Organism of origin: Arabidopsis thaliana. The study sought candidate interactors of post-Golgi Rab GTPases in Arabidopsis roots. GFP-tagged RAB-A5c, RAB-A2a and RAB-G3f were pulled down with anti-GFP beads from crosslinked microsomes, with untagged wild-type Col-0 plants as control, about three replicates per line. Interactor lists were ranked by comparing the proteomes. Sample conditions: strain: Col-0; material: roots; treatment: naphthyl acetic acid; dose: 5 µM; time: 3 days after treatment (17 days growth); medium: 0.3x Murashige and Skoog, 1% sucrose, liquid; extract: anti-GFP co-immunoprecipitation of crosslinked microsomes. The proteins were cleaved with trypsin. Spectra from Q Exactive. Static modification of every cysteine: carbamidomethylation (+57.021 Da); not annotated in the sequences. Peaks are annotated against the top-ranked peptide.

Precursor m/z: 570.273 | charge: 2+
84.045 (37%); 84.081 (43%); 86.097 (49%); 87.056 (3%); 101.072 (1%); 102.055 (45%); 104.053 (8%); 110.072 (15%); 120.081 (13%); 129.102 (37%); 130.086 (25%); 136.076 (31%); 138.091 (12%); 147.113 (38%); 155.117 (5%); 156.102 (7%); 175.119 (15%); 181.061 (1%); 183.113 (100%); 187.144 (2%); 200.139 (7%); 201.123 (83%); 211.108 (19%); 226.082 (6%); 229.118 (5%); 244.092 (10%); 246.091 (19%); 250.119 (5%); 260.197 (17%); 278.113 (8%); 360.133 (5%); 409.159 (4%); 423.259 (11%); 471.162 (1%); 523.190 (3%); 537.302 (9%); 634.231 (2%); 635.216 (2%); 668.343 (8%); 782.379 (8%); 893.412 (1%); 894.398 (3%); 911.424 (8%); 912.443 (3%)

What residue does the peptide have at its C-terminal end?
Residue: lysine (K).

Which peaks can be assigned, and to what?
* 147.11 = y1
* 260.20 = y2
* 423.26 = y3
* 537.30 = y4
* 668.34 = y5
* 782.38 = y6
* 911.42 = y7
* 229.12 = b2
* 129.10 = y1-18
* 130.09 = y1-17
* 893.41 = y7-18
* 894.40 = y7-17
* 211.11 = b2-18
* 102.06 = a1
* 201.12 = a2
* 226.08 = internal EN-18
* 244.09 = internal EN
* 246.09 = internal NM
* 250.12 = internal NY-28
* 278.11 = internal NY
* 360.13 = internal NMN
* 84.05 = imm. E-18
* 84.08 = imm. K-17
* 86.10 = imm. L/I
* 87.06 = imm. N
* 104.05 = imm. M
* 136.08 = imm. Y

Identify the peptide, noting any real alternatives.
EVENMNYLK [near certain]

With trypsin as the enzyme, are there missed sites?
The peptide contains none.

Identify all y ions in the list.
y1, y2, y3, y4, y5, y6 and y7.